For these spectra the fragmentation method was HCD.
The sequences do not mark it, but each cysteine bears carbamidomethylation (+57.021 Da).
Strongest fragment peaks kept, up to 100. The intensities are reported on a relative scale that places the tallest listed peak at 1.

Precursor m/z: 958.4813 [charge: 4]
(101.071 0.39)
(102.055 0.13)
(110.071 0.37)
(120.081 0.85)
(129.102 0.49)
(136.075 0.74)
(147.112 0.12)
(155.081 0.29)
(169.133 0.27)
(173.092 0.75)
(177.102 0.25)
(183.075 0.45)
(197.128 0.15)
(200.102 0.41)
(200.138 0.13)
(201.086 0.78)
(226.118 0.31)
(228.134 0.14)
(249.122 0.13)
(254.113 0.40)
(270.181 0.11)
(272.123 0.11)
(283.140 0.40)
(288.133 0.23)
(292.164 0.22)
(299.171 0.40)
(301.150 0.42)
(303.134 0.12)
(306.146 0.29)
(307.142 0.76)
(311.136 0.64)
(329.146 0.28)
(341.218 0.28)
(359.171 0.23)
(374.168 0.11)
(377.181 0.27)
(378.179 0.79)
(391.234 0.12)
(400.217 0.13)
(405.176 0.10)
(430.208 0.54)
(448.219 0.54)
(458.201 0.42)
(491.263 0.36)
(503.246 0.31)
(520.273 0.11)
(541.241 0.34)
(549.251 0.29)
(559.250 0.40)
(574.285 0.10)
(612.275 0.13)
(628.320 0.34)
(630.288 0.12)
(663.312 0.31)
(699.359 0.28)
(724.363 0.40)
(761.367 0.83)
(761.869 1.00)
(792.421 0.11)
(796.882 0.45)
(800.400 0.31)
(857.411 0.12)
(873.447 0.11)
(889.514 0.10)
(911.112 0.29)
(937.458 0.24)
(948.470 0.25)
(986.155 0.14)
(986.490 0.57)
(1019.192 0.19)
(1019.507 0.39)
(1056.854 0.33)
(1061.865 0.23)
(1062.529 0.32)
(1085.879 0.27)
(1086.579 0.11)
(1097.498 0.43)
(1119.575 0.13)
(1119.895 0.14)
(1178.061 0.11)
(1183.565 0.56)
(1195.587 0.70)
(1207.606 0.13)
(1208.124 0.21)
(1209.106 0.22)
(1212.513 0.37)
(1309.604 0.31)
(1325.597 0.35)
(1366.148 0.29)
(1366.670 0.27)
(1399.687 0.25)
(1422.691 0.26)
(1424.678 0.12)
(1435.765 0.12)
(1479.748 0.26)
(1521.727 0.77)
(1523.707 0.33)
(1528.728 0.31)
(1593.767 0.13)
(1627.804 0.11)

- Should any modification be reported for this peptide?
  None.

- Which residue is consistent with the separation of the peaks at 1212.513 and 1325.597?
  Observed 113.084, residue mass 113.084, matched to leucine or isoleucine (L/I).

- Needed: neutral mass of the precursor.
  By the relation M = (m/z − 1.00728) × 4, M is 3829.896 Da.

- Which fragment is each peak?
  147.11 = y(1) | 307.14 = y(2) | 378.18 = y(3) | 491.26 = y(4) | 628.32 = y(5) | 699.36 = y(6) | 800.40 = y(7) | 937.46 = y(8) | 1097.50 = y(9) | 549.25 = y(9)++ | 1212.51 = y(10) | 1325.60 = y(11) | 663.31 = y(11)++ | 1424.68 = y(12) | 1521.73 = y(13) | 761.37 = y(13)++ | 796.88 = y(14)++ | 1183.57 = y(22)++ | 948.47 = y(26)+++ | 986.16 = y(27)+++ | 1019.19 = y(28)+++ | 1061.87 = y(29)+++ | 1627.80 = y(30)++ | 201.09 = b(2) | 272.12 = b(3) | 329.15 = b(4) | 129.10 = y(1)-H2O | 183.08 = b(2)-H2O | 254.11 = b(3)-H2O | 311.14 = b(4)-H2O | 458.20 = b(5)-H2O | 559.25 = b(6)-H2O | 630.29 = b(7)-H2O | 857.41 = b(9)-H2O | 1195.59 = b(24)-NH3++ | 1593.77 = b(31)-NH3++ | 102.06 = a(1) | 173.09 = a(2) | 301.15 = a(4) | 155.08 = int PG | 169.13 = int PV-CO | 197.13 = int PV | 200.10 = int AQ | 200.14 = int QV-CO | 228.13 = int QV | 249.12 = int FT | 283.14 = int PGQ | 288.13 = int GFT-H2O | 299.17 = int AQV | 306.15 = int GFT | 341.22 = int QVI | 377.18 = int AGFT | 400.22 = int TAQV | 448.22 = int FTAQ | 101.07 = imm(Q) | 110.07 = imm(H) | 120.08 = imm(F) | 136.08 = imm(Y) | 761.87 = y(13)++ isotope

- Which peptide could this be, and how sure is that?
  EAAGFTAQVIILNHPGQISAGYAPVLDCHTAHIACK (0.99)